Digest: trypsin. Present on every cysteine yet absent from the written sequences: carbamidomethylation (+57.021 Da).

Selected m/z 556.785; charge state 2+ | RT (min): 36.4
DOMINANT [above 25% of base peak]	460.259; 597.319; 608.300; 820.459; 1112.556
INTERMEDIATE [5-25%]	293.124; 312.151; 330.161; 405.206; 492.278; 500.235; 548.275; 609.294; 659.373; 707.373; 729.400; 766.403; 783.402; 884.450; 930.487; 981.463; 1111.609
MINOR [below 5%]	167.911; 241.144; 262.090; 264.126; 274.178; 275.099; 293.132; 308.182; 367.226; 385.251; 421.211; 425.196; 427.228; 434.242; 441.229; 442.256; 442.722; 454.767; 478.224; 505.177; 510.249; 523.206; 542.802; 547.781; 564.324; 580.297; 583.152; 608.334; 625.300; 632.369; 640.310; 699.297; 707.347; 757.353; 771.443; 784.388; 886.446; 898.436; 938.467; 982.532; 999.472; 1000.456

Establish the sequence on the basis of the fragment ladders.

Converting the precursor at m/z 556.785 (2+) to neutral mass gives 1111.555 Da.

With water plus a proton (19.018) as the starting point, the y ladder from the C-terminus reads:
y(n) 460.259: +441.241 = a gap, not read here
y(n) 597.319: +137.060 = H
y(n) 783.402: +186.083 = W
y(n) 884.450: +101.048 = T
y(n) 999.472: +115.022 = D
MH+ - last y ion: 113.09 = L/I

Reading, N- to C-terminus: LDTWH<441.241> (unresolved stretches are given as masses). L = Leu or Ile.

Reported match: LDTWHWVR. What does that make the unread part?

Gap 441.241 -> WVR (441.249)
The whole peptide comes to 1111.556 Da, against 1111.555 measured.

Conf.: 0.99
Fragment annotation: 1112.556 -> parent, 597.319 -> y4, 460.259 -> y3, 981.463 -> y7-H2O, 884.450 -> y6, 783.402 -> y5, 500.235 -> y7(2+), 548.275 -> parent-NH3(2+), 312.151 -> b3-H2O, 330.161 -> b3, 442.722 -> y6(2+), 580.297 -> y4-NH3, 547.781 -> parent-H2O(2+), 938.467 -> b7, 999.472 -> y7